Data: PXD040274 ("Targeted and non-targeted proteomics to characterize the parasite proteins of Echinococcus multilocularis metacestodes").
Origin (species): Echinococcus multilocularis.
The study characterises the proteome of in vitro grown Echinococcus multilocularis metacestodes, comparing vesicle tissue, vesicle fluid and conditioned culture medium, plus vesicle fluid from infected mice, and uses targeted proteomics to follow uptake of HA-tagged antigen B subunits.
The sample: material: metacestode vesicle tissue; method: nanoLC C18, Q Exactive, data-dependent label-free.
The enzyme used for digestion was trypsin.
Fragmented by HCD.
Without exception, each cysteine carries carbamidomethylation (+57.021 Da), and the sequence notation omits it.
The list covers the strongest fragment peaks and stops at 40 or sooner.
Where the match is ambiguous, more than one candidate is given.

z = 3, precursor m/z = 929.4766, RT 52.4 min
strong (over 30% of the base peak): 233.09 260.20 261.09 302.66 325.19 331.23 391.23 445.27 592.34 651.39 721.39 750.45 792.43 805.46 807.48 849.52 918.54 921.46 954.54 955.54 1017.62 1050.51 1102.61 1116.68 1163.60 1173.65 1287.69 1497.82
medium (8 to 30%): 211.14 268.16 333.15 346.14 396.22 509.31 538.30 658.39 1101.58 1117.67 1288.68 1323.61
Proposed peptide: APVPPPVFLVVMDTCLEEAEFNALK (very high)
PTMs: only the fixed ones
Monoisotopic mass: 2785.4071 Da
Error: +0.3 ppm
Intensity explained: 53%
Protein: Protein transport protein SEC23 (EmuJ_000529300, A0A068Y4C2)
Residues whose order the peaks leave open: A1-V3, P4-V7, M12-T14, L24-K25
Ion assignments: 260.20 is y2; 268.16 is b3; 331.23 is y3; 333.15 is internal FNA; 346.14 is internal VMD; 391.23 is internal PVPP; 445.27 is y4; 538.30 is internal PPPVF; 592.34 is y5; 658.39 is b7; 721.39 is y6; 792.43 is y7; 805.46 is b8; 918.54 is b9; 921.46 is y8; 1017.62 is b10; 1050.51 is y9; 1116.68 is b11; 1163.60 is y10; 1323.61 is y11